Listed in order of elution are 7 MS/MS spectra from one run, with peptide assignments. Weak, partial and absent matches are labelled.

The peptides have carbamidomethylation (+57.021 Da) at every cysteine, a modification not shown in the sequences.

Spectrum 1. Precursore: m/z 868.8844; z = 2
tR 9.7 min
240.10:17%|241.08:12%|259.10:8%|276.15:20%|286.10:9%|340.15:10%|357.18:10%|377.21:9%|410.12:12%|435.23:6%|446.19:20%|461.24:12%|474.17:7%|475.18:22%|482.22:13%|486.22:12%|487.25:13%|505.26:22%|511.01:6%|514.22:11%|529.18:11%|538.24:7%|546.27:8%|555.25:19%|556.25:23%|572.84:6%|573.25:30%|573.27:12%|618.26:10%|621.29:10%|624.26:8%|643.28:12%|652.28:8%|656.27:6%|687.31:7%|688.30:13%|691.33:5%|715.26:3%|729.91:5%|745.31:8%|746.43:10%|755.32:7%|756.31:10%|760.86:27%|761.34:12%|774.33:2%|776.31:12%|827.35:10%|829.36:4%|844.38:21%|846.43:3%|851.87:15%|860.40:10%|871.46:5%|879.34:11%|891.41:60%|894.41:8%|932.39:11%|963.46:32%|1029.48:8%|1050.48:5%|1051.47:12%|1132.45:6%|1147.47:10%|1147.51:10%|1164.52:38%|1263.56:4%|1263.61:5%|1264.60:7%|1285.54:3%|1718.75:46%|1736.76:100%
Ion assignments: 276.15: y2, 357.18: QEV internal, 377.21: y3, 446.19: a4, 474.17: b4, 482.22: y10(2+), 486.22: EQEV internal, 487.25: y5-H2O, 505.26: y5, 555.25: b5-H2O, 573.25: b5, 688.30: y14-NH3(2+), 691.33: y7, 756.31: b7-H2O, 774.33: b7, 827.35: b8-H2O, 932.39: b9, 963.46: y10, 1050.48: y11, 1147.47: y12-NH3, 1164.52: y12, 1263.56: y13, 1285.54: b13-H2O, 1736.76: p
Ranking:
#1 SEQEVNSASNAN[Deamidated]AGTEK | 95%
Formula: C67H109N21O33; Backbone bonds with an ion: 9 of 16; Observed mass: 1735.754 Da

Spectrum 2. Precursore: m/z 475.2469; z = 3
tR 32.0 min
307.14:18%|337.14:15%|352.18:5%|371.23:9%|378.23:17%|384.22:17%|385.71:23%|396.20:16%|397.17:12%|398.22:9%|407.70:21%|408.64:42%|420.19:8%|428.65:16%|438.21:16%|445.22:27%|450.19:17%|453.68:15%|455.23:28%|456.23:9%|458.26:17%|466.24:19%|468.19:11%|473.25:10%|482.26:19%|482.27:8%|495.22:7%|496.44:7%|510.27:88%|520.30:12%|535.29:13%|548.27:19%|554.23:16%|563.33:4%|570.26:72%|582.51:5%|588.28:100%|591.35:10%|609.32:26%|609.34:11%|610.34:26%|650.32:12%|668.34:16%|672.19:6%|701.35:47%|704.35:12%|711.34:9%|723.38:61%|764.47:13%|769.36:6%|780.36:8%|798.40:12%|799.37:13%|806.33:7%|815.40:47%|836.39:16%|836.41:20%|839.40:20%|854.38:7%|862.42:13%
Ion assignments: 371.23: SALV internal, 398.22: y4-H2O, 455.23: y5-H2O, 456.23: y5-NH3, 473.25: y5, 482.27: a5, 510.27: b5, 548.27: b11(2+), 570.26: y6-H2O, 588.28: y6, 609.34: b6, 701.35: y7, 723.38: b7, 815.40: y8
Ranking:
#1 HTSALVNIN[Deamidated]GSPGR | 85%
#2 anything else | 15%
Formula: C59H98N20O21; Backbone bonds with an ion: 6 of 13; Observed mass: 1422.719 Da

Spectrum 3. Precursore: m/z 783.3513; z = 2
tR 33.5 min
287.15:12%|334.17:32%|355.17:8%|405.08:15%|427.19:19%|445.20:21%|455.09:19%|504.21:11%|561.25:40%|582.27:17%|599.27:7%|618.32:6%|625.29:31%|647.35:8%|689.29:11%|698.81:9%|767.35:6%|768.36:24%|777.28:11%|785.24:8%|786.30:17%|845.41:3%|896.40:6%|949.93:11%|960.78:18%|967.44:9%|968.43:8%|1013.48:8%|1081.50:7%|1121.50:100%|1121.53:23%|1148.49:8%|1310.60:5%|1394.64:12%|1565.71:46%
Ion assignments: 427.19: b5-H2O, 445.20: b5, 504.21: y8-NH3(2+), 561.25: y9(2+), 599.27: b7, 625.29: y10(2+), 767.35: y5, 896.40: y6, 967.44: y7, 1121.50: y9, 1148.49: b11
Ranking:
#1 TASGQPGAEYWQN[Deamidated]R | 55%
#2 TASGQPGAEYWQ[Deamidated]NR | 35%
Observed mass: 1564.688 Da

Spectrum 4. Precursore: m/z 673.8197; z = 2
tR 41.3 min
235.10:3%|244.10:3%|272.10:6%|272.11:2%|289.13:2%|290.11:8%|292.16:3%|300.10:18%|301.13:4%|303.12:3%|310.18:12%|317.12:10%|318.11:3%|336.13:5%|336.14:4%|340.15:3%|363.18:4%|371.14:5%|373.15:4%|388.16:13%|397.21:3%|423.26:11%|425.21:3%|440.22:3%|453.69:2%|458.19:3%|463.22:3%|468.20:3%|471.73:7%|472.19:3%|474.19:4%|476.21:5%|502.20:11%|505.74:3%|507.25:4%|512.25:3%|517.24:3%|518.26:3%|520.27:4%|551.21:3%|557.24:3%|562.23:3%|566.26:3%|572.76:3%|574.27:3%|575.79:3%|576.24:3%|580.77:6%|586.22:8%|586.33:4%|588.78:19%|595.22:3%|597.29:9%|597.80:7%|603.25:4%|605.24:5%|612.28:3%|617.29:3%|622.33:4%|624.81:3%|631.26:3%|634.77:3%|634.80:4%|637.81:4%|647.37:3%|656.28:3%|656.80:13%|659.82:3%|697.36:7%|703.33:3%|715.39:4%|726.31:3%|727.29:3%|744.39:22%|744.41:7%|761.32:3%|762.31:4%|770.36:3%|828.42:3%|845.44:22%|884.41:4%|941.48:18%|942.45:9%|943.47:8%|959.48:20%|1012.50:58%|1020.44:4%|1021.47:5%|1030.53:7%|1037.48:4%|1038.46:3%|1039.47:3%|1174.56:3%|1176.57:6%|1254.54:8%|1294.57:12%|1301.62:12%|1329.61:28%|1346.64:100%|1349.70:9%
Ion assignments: -
Ranking: unidentified
Observed mass: 1345.625 Da

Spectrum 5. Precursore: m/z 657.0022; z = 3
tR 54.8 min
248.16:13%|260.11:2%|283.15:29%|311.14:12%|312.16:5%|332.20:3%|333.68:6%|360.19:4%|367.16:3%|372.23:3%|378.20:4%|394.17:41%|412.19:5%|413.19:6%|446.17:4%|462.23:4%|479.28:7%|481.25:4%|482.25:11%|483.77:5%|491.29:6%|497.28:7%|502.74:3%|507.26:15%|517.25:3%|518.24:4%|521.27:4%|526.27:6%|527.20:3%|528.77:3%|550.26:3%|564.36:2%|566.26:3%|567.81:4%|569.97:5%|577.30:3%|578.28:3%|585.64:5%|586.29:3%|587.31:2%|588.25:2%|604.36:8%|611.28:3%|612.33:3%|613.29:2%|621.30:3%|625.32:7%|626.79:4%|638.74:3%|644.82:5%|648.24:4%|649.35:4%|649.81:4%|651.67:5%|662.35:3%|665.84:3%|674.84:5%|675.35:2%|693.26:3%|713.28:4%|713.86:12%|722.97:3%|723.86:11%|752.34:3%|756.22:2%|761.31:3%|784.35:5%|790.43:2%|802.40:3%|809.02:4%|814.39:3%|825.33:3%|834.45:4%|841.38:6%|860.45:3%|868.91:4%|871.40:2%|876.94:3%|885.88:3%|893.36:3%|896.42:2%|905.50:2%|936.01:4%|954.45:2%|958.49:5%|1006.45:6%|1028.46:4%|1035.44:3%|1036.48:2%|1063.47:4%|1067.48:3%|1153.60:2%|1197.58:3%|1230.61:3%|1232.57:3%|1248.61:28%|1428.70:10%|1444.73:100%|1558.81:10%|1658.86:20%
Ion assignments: 248.16: y2, 283.15: a2, 311.14: b2, 312.16: PVN[Deamidated] internal, 394.17: b3-H2O, 412.19: b3, 491.29: y4, 507.26: b4-H2O, 604.36: y5, 665.84: y13-NH3(2+), 713.86: y14-H2O(2+), 834.45: y7, 905.50: y8, 1230.61: y12-H2O, 1248.61: y12, 1444.73: y14, 1658.86: y16
Ranking:
#1 FYTIPVN[Deamidated]GGNATEIKDTK | 90%
#2 FYTIPVNGGN[Deamidated]ATEIKDTK | 5%
Formula: C88H137N21O30; Backbone bonds with an ion: 9 of 17; Observed mass: 1967.985 Da

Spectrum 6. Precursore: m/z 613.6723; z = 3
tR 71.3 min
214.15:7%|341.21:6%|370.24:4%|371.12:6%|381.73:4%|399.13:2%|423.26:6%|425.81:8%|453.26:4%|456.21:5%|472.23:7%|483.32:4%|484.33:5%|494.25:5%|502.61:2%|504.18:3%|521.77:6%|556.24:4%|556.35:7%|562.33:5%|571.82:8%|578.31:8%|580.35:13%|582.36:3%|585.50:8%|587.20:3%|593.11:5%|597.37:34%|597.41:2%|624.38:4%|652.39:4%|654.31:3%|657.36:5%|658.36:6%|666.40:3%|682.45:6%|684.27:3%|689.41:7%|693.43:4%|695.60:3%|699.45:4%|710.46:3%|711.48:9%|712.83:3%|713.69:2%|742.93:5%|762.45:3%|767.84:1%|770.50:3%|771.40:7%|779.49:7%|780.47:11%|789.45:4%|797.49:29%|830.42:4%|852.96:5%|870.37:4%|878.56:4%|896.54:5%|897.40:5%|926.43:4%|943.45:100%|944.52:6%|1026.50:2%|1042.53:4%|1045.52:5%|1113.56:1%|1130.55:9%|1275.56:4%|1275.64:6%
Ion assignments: 370.24: b4, 423.26: y3, 472.23: y8(2+), 483.32: b5, 521.77: y9(2+), 580.35: b6-NH3, 597.37: b6, 657.36: y5, 682.45: a7, 693.43: b7-NH3, 710.46: b7, 771.40: y6, 779.49: b8-H2O, 780.47: b8-NH3, 797.49: b8, 878.56: b9-H2O, 896.54: b9, 926.43: y8-NH3, 943.45: y8, 1042.53: y9
Ranking:
#1 KIGALNLSVN[Deamidated]GNFSYIK | 85%
#2 anything else | 15%
Formula: C84H135N21O25; Backbone bonds with an ion: 9 of 16; Observed mass: 1837.995 Da

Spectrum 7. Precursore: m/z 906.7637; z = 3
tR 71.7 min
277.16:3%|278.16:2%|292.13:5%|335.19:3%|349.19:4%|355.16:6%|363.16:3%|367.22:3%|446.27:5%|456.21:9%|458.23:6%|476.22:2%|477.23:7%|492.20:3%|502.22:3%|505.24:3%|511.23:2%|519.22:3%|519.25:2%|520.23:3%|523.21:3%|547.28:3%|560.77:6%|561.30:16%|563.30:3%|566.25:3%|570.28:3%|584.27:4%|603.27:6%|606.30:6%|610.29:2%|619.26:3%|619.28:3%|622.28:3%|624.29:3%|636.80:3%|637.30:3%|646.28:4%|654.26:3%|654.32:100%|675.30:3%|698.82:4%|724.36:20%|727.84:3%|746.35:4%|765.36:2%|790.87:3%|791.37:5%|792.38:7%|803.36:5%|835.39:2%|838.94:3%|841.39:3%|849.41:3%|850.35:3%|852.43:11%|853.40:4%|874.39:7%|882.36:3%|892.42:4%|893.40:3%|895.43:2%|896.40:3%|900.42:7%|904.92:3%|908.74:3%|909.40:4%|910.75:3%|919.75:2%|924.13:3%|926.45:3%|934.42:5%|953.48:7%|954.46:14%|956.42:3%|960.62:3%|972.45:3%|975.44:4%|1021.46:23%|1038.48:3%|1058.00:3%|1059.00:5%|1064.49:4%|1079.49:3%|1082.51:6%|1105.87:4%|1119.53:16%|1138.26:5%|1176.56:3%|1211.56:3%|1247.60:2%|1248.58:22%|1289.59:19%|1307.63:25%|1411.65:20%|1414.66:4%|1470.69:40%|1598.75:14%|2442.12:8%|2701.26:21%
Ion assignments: 277.16: b2, 355.16: PQE internal, 446.27: y4, 456.21: PQET internal, 458.23: TEVQ internal, 477.23: b4, 561.30: y5, 584.27: PQETQ internal, 654.32: y11(2+), 724.36: y6, 790.87: y13-H2O(2+), 791.37: b6, 835.39: y7-NH3, 849.41: y14(2+), 852.43: y7, 892.42: b7, 904.92: y15-H2O(2+), 953.48: y8, 1021.46: b8, 1064.49: y9-H2O, 1082.51: y9, 1248.58: b10, 1289.59: y11-H2O, 1307.63: y11, 1411.65: b11, 1470.69: y12, 1598.75: y13, 2442.12: y20
Ranking:
#1 LYAQ[Deamidated]QWTEVQYPQETQYDLTGR | 90%
Formula: C122H176N30O41; Backbone bonds with an ion: 14 of 21; Observed mass: 2717.269 Da

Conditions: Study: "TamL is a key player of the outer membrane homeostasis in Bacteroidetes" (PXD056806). Source organism: Flavobacterium johnsoniae. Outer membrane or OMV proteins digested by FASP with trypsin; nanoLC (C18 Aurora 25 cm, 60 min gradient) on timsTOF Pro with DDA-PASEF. Recorded for this sample: medium: CYE medium. Protease: trypsin. Instrument: timsTOF Pro.